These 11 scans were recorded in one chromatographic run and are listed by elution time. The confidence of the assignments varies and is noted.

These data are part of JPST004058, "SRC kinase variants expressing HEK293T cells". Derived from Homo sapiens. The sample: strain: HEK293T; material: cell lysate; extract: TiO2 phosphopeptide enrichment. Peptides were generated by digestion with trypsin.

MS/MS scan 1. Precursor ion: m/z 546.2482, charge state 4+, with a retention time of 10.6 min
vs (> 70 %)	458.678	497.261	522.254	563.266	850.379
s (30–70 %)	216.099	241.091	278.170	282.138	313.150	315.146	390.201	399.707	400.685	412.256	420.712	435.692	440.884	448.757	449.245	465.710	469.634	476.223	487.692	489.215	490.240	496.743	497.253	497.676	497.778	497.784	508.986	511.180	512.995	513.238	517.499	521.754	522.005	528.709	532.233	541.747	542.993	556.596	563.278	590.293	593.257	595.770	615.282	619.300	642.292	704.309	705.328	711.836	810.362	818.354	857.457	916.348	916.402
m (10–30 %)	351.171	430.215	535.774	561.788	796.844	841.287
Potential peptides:
1. DRPGHVSQKY[+79.9663]SQEGNSGQK	toss-up
2. DRPGHVS[+79.9663]QKYSQEGNSGQK	long shot
Same sequence; the site is what is uncertain.
Measured neutral mass: 2180.964 Da
Annotated peaks, assuming the first: 590.29 (y6); 810.36 (y14++); 563.27 (b5); 282.14 (b5++); 796.84 (b13++); 916.40 (y9-H2O); 351.17 (b3-H2O); 430.22 (b8-H2O++); 521.75 (precursor-H3PO4++++); 541.75 (precursor-H2O++++); 522.01 (precursor-H3PO4++++ iso1)

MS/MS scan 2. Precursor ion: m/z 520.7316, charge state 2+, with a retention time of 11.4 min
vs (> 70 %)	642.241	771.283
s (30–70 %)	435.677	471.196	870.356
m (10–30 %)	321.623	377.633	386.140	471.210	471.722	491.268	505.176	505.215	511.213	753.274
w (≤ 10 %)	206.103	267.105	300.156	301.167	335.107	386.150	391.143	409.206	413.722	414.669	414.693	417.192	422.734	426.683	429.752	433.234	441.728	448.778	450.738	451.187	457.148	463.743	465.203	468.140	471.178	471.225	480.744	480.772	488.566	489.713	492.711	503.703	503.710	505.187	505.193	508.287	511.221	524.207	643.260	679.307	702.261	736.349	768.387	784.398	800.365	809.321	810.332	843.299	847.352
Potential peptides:
1. VAVEHSY[+79.9663]R	near certain
Molecular formula: C42H66N13O16P | Matched intensity: 49% | From protein: Zinc finger protein 574 (ZNF574, Q6ZN55) | Measured neutral mass: 1039.449 Da
Annotated peaks: 505.18 (y3); 642.24 (y4); 321.62 (y4++); 771.28 (y5); 386.14 (y5++); 870.36 (y6); 435.68 (y6++); 471.20 (y7++); 753.27 (y5-H2O); 377.63 (y5-NH3++); 300.16 (internal-AVE)

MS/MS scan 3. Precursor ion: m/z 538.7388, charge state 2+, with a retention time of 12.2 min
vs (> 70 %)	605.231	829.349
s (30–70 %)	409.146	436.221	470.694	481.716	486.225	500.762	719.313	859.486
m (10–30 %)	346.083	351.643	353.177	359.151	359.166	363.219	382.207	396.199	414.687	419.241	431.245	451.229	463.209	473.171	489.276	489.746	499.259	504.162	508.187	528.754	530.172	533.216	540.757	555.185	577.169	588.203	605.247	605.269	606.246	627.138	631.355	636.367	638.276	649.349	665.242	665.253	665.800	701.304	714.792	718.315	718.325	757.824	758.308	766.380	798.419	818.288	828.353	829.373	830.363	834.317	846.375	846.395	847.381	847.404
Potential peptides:
1. TEQLY[+79.9663]SQK	very likely
2. TEQLYS[+79.9663]QK	long shot
Same sequence; the site is what is uncertain.
Molecular formula: C43H70N11O19P | Matched intensity: 20% | From protein: Cyclin-T2 (CCNT2, O60583) | Measured neutral mass: 1075.463 Da
Annotated peaks, assuming the first: 605.23 (y4); 718.32 (y5); 846.38 (y6); 359.15 (b3); 588.20 (y4-NH3); 701.30 (y5-NH3); 828.35 (y6-H2O); 829.35 (y6-NH3); 414.69 (y6-H2O++); 489.75 (precursor-H3PO4++)

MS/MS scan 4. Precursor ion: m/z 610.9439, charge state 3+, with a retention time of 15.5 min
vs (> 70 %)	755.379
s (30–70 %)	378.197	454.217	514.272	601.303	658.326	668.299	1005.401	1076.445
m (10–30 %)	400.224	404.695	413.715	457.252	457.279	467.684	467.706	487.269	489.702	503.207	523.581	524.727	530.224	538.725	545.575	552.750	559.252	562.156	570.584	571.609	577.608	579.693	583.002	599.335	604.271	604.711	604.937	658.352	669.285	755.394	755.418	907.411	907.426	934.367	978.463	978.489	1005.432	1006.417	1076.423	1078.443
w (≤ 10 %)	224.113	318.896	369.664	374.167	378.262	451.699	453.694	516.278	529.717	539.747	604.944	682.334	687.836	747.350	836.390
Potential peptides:
1. TERPDS[+79.9663]PAAAPGSGGAPGR	very likely
Molecular formula: C71H116N25O30P | Matched intensity: 60% | From protein: Sal-like protein 3 (SALL3, Q9BXA9) | Measured neutral mass: 1829.810 Da
Annotated peaks: 400.22 (y4); 457.25 (y5); 514.27 (y6); 601.30 (y7); 658.33 (y8); 755.38 (y9); 378.20 (y9++); 413.72 (y10++); 934.37 (b8); 467.68 (b8++); 1005.40 (b9); 503.21 (b9++); 1076.45 (b10); 538.73 (b10++); 668.30 (b6-H3PO4); 836.39 (b8-H3PO4); 907.43 (b9-H3PO4); 454.22 (b9-H3PO4++); 978.46 (b10-H3PO4); 529.72 (b10-H2O++); 604.94 (precursor-H2O+++); 530.22 (b10-H2O++ iso1)

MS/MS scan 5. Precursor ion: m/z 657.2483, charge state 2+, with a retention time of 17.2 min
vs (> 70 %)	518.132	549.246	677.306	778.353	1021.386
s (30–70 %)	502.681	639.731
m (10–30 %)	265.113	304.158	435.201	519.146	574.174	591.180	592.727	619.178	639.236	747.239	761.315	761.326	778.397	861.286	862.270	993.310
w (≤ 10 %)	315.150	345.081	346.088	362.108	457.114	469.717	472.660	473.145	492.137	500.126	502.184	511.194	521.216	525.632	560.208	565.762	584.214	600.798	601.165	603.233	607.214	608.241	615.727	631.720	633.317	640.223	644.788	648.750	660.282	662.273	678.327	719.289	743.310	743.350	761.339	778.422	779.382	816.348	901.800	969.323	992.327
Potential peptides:
1. EYY[+79.9663]TQNMER	near certain
Molecular formula: C52H77N14O22PS | Matched intensity: 63% | From protein: Pre-mRNA-splicing factor RBM22 (RBM22, Q9NW64) | Measured neutral mass: 1312.482 Da
Annotated peaks: 304.16 (y2); 435.20 (y3); 549.25 (y4); 677.31 (y5); 778.35 (y6); 1021.39 (y7); 511.19 (y7++); 592.73 (y8++); 660.28 (y5-NH3); 761.33 (y6-NH3); 502.18 (y7-H2O++); 502.68 (y7-NH3++); 584.21 (y8-NH3++); 518.13 (b3-H2O); 619.18 (b4-H2O); 747.24 (b5-H2O); 861.29 (b6-H2O); 862.27 (b6-NH3); 992.33 (b7-H2O); 993.31 (b7-NH3); 473.15 (internal-Y[+79.9663]TQ)

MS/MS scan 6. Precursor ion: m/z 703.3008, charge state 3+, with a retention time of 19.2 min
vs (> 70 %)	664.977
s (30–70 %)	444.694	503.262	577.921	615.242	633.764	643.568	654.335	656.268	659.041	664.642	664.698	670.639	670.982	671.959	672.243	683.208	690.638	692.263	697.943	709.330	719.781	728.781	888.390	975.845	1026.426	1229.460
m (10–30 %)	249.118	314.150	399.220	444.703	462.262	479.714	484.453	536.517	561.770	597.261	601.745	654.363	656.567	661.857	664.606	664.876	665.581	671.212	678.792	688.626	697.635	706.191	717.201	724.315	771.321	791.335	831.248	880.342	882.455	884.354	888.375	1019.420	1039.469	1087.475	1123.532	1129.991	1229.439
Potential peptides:
1. FIHQQPQS[+79.9663]SSPVY[+79.9663]GSSAK	long shot
2. FIHQQPQSSS[+79.9663]PVY[+79.9663]GSSAK	long shot
3. FIHQQPQSS[+79.9663]SPVY[+79.9663]GSSAK	long shot
Same sequence; the site is what is uncertain.
From protein: Paxillin (PXN, P49023) | Measured neutral mass: 2106.881 Da
Annotated peaks, assuming the first: 692.26 (y6); 791.34 (y7); 888.39 (y8); 444.69 (y8++); 1229.44 (y11); 654.34 (b5); 678.79 (y13-H3PO4++); 561.77 (b10-H3PO4++); 601.75 (b10-H2O++); 670.64 (precursor-H3PO4+++); 697.64 (precursor-NH3+++)

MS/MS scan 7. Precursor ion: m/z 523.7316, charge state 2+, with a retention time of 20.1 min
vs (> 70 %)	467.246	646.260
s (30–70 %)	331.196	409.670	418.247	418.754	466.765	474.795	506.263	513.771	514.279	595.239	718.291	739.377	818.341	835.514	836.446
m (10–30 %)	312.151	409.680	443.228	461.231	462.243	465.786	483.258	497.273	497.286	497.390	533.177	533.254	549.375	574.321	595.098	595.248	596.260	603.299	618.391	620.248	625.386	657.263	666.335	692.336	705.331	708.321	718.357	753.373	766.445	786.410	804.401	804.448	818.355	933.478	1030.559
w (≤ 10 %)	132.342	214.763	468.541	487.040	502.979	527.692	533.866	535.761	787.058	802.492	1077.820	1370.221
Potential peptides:
1. EVTAIY[+79.9663]DR	very likely
Molecular formula: C42H68N11O18P | Matched intensity: 17% | From protein: Pre-mRNA-processing factor 39 (PRPF39, Q86UA1) | Measured neutral mass: 1045.449 Da
Annotated peaks: 533.18 (y3); 646.26 (y4); 818.34 (y6); 409.68 (y6++); 514.28 (b5); 312.15 (b3-H2O)

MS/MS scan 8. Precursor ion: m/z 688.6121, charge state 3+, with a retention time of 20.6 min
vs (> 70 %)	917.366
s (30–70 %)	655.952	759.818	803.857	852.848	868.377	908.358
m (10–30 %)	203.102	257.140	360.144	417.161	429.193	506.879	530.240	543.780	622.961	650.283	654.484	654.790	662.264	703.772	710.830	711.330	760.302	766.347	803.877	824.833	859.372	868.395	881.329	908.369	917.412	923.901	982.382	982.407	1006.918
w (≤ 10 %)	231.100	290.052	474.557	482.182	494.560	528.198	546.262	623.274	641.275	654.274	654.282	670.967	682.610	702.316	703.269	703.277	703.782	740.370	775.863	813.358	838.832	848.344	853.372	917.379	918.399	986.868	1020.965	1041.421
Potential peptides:
1. TEEGEIDYS[+79.9663]AEEGENRR	very likely
Molecular formula: C79H123N24O39P | Matched intensity: 53% | From protein: Heterogeneous nuclear ribonucleoprotein L-like (HNRNPLL, Q8WVV9) | Measured neutral mass: 2062.814 Da
Annotated peaks: 703.28 (y11++); 759.82 (y12++); 852.85 (y14++); 917.37 (y15++); 231.10 (b2); 360.14 (b3); 417.16 (b4); 654.28 (y11-H3PO4++); 710.83 (y12-H3PO4++); 803.86 (y14-H3PO4++); 868.38 (y15-H3PO4++); 908.36 (y15-H2O++); 528.20 (b5-H2O); 641.28 (b6-H2O); 203.10 (a2); 655.95 (precursor-H3PO4+++); 682.61 (precursor-H2O+++); 654.79 (y11-H3PO4++ iso1); 703.78 (y11++ iso1); 711.33 (y12-H3PO4++ iso1)

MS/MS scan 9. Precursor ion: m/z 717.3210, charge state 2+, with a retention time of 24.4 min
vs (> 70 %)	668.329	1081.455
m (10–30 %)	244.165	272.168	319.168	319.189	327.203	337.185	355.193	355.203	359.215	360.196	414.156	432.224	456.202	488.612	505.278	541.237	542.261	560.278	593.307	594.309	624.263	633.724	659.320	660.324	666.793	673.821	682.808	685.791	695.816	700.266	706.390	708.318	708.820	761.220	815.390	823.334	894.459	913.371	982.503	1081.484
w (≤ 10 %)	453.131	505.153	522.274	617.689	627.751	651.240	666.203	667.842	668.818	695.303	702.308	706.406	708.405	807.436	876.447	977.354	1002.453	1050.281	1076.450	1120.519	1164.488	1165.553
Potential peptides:
1. TPSSS[+79.9663]STLAYSPR	long shot
2. TPSS[+79.9663]SSTLAYSPR	long shot
3. TPS[+79.9663]SSSTLAYSPR	long shot
4. TPSSSS[+79.9663]TLAYSPR	long shot
Same sequence; the site is what is uncertain.
From protein: E3 ubiquitin-protein ligase TRAF7 (TRAF7, Q6Q0C0) | Measured neutral mass: 1432.627 Da
Annotated peaks, assuming the first: 272.17 (y2); 522.27 (y4); 593.31 (y5); 706.39 (y6); 807.44 (y7); 894.46 (y8); 666.79 (y12++); 876.45 (y8-H2O); 823.33 (b8-H2O); 668.33 (precursor-H3PO4++); 708.32 (precursor-H2O++); 708.82 (precursor-NH3++)

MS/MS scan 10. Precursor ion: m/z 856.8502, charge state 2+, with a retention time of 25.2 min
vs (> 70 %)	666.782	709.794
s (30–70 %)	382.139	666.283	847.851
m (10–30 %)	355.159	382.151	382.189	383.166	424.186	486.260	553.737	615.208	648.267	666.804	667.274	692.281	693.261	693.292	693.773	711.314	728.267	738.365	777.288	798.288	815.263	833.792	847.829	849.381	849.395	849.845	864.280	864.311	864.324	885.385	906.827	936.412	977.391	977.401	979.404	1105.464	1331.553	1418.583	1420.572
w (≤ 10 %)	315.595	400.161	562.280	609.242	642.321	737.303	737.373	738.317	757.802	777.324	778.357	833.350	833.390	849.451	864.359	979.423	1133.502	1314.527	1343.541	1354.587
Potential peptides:
1. YMSPEQISSQDY[+79.9663]GK	very likely
Molecular formula: C70H106N17O29PS | Matched intensity: 46% | From protein: Interferon-induced, double-stranded RNA-activated protein kinase (EIF2AK2, P19525) | Measured neutral mass: 1711.686 Da
Annotated peaks: 777.29 (y6); 864.31 (y7); 977.40 (y8); 1105.46 (y9); 1331.55 (y11); 666.28 (y11++); 1418.58 (y12); 709.79 (y12++); 382.14 (b3); 849.38 (b7); 936.41 (b8); 609.24 (y10-NH3++); 1314.53 (y11-NH3); 1133.50 (b10-H2O); 847.85 (precursor-H2O++); 355.16 (internal-PEQ); 666.78 (y11++ iso1)

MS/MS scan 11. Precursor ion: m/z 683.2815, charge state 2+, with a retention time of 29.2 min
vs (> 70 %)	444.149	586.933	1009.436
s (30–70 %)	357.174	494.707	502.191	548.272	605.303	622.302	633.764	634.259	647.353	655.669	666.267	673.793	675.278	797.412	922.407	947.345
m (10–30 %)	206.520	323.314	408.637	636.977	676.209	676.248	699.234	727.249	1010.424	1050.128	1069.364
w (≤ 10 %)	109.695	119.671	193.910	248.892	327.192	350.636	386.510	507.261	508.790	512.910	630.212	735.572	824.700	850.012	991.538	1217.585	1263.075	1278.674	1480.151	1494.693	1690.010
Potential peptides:
1. IY[+79.9663]SGENPFAC[+57.0215]K	very likely
Molecular formula: C57H85N14O21PS | Matched intensity: 18% | From protein: Zinc finger protein OZF (ZNF146, Q15072) | Measured neutral mass: 1364.548 Da
Annotated peaks: 622.30 (y5); 922.41 (y8); 1009.44 (y9); 444.15 (b3); 630.21 (b5)